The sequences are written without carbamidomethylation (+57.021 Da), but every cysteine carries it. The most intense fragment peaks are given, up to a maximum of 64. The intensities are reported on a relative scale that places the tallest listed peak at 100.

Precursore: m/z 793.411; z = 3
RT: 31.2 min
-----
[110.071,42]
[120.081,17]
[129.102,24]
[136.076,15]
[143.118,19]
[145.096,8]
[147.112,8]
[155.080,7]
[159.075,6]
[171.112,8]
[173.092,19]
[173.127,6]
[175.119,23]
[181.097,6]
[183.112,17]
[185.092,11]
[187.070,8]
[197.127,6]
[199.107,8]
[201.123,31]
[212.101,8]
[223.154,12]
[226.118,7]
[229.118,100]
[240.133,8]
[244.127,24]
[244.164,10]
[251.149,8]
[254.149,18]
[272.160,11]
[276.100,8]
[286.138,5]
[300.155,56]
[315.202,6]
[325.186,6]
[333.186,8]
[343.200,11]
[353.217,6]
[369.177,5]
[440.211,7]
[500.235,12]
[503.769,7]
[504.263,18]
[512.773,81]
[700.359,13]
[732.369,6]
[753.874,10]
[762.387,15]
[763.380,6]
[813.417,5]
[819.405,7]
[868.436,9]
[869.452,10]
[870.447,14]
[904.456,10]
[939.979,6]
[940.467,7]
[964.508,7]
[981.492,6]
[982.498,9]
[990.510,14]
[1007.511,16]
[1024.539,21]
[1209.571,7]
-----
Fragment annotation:
- 175.119: y1 +R
- 333.186: y3 +GT
- 1024.539: y10
- 512.773: y10²⁺
- 762.387: y15²⁺
- 819.405: y16²⁺ +N
- 904.456: y18²⁺ +AV
- 939.979: y19²⁺ +A
- 990.510: y20²⁺ +T
- 229.118: b2 +LD
- 300.155: b3 +A
- 870.447: y9-NH3
- 1007.511: y10-NH3
- 503.769: y10-H2O²⁺
- 504.263: y10-NH3²⁺
- 1209.571: y12-NH3
- 753.874: y15-NH3²⁺
- 981.492: y20-H2O²⁺
- 201.123: a2
- 272.160: a3
- 143.118: internal-AV-CO
- 145.096: internal-TA-CO
- 155.080: internal-TA-H2O
- 159.075: internal-GT
- 171.112: internal-AV
- 173.092: internal-TA
- 185.092: internal-PS
- 187.070: internal-DA
- 212.101: internal-NP
- 226.118: internal-TAA-H2O
- 244.127: internal-TAA
- 286.138: internal-DAV
- 343.200: internal-AVTA
- 500.235: internal-PSLSD
- 110.071: immonium H
Best hit: LDAVTAAVNPSLSDHGNGLGRGTR
Conf.: strong
Alternatives: none in contention
Molecular formula: C98H164N34O35
Theoretical neutral mass: 2377.2098 Da
Bonds covered: 10 of 23
Stretches of unproven order: L1-D2, A7-V8, P10-D14, H15-R21, G22-T23

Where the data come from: The sample: run type: standard. Fragmentation type: HCD. The sample consists of synthetic peptides.